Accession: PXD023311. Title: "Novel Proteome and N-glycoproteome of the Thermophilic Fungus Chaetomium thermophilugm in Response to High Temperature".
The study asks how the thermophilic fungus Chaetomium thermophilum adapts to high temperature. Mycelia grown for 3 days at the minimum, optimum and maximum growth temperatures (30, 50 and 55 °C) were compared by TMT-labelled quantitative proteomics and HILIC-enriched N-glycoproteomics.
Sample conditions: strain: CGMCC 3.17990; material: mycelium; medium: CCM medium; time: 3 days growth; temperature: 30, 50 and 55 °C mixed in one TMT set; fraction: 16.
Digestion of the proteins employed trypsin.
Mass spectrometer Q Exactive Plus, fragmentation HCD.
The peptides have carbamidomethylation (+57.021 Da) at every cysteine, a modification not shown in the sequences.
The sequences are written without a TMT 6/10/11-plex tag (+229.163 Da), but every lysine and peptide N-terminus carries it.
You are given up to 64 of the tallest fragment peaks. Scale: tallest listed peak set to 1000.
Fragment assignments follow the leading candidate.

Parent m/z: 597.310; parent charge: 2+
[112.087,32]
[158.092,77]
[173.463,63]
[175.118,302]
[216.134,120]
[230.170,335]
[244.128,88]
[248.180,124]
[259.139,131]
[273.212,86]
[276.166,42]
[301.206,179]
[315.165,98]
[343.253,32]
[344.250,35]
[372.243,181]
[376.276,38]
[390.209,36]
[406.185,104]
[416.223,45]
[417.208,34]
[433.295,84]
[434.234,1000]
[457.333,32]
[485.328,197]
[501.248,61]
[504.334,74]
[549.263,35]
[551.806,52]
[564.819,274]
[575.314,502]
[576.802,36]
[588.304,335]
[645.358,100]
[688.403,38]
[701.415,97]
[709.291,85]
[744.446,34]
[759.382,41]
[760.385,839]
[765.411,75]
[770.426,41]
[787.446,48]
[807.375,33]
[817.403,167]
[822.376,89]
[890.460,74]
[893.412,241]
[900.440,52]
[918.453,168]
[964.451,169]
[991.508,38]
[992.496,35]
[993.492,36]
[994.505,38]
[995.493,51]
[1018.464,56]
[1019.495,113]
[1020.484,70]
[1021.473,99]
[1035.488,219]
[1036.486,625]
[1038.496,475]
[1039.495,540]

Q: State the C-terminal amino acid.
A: It is arginine (R).

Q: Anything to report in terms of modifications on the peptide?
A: The answer is no.

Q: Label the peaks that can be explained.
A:
ion	m/z
R-NH3 immonium	112.087
y1-NH3	158.092
y1	175.118
intact tag	230.170
y2-NH3	259.139
a1	273.212
y2	276.166
b1	301.206
a2	344.250
b2	372.243
y4-H2O	416.223
y4-NH3	417.208
y4	434.234
a3	457.333
b3	485.328
y5	549.263
p-H2O++	588.304
b4	645.358
y6	709.291
b5	760.385
b6	817.403
y7	822.376
a7	890.460
y8	893.412
b7-H2O	900.440
b7	918.453
a8	991.508
b8	1019.495

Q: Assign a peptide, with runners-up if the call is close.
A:
1. AALCDGTTR, 99%

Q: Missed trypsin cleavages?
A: None were missed.

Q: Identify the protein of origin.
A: Queuine tRNA-ribosyltransferase-like protein (CTHT_0066670, G0SGK6, Chaetomium thermophilum), residues 20 to 28.